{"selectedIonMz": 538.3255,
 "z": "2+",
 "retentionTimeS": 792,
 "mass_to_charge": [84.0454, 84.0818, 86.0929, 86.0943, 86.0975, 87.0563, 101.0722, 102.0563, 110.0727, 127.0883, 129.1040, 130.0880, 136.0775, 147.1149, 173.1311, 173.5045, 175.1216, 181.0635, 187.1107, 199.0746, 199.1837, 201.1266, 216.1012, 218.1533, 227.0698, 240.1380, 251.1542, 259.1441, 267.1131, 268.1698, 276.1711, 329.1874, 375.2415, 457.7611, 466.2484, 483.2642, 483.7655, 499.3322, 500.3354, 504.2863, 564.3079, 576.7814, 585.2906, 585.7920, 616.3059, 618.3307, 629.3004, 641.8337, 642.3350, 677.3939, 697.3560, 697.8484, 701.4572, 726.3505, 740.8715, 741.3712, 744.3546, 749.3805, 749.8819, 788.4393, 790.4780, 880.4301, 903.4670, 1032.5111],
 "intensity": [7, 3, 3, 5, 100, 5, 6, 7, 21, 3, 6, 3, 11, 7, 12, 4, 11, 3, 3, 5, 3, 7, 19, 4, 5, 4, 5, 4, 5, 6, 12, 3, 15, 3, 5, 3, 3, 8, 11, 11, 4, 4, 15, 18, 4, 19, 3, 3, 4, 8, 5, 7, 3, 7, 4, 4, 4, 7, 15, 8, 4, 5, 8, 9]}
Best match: ATLILASSTAK
Conf.: 85%
Mods: none; Precursor error: +7.4 ppm; Matched intensity: 28%; Protein match: Dolichyl-diphosphooligosaccharide--protein glycosyltransferase subunit SWP1 (SWP1, Q02795); Location: 135-145; Taxon: Saccharomyces cerevisiae
Fragment annotation: 84.0818 is Imm-K-NH3; 86.0975 is Imm-L/I; 129.1040 is y1-H2O; 130.0880 is y1-NH3; 147.1149 is y1; 201.1266 is y2-NH3; 218.1533 is y2; 268.1698 is b3-H2O; 564.3079 is y6; 677.3939 is y7; 790.4780 is y8

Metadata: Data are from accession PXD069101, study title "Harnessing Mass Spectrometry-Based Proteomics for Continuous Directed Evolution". Source organism: Saccharomyces cerevisiae. Sample conditions: method: nano C18 LC, Orbitrap Fusion DDA, label-free. The protein sample was treated with trypsin for digestion. Fragmentation was carried out by HCD.